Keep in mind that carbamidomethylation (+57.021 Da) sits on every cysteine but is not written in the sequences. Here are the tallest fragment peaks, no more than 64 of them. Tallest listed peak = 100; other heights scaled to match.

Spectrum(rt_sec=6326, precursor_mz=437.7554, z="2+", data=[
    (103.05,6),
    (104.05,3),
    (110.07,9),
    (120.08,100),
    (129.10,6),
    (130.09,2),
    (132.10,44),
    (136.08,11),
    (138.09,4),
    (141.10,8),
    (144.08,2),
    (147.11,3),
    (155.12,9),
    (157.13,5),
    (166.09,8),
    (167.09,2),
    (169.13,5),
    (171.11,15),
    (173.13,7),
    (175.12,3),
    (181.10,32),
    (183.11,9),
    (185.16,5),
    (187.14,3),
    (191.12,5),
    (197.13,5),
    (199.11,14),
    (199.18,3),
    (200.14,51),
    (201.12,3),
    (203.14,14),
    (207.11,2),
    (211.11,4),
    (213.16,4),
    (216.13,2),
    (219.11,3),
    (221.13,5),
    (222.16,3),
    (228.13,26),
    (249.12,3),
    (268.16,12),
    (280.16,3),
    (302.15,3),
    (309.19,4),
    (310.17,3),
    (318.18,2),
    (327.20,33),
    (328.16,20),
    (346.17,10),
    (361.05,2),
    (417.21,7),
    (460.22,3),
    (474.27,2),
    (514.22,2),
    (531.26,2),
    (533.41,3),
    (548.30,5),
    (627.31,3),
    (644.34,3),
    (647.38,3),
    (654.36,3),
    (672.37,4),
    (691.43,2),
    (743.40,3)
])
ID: NLVPTFAL
Posterior probability: 0.85
Modified residues: none
Explained intensity: 73%
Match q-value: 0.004
Protein: Sodium/potassium-transporting ATPase subunit alpha (bma-eat-6, A0A0K0J331)
Location: 152-159
Protein's organism: Brugia malayi
Precursor neutral mass: 873.496 Da
Peptide ends: one end was not made by the enzyme
Order taken from the database: N1-L2, P4-F6
Peak identities:
m/z 132.10: y1
m/z 203.14: y2
m/z 548.30: y5
m/z 647.38: y6
m/z 228.13: b2
m/z 327.20: b3
m/z 672.37: b6
m/z 743.40: b7
m/z 211.11: b2-17
m/z 309.19: b3-18
m/z 310.17: b3-17
m/z 654.36: b6-18
m/z 200.14: a2
m/z 169.13: VP-28 internal
m/z 171.11: PT-28 internal
m/z 181.10: PT-18 internal
m/z 185.16: LV-28 internal
m/z 191.12: FA-28 internal
m/z 197.13: VP internal
m/z 199.11: PT internal
m/z 213.16: LV internal
m/z 219.11: FA internal
m/z 221.13: TF-28 internal
m/z 249.12: TF internal
m/z 328.16: PTF-18 internal
m/z 346.17: PTF internal
m/z 417.21: PTFA internal
m/z 120.08: immonium F

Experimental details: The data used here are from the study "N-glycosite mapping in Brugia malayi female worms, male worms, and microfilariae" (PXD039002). Origin (species): Brugia malayi. Proteolysis was carried out with trypsin. Peptides were fragmented with HCD and the spectra were recorded on Q Exactive.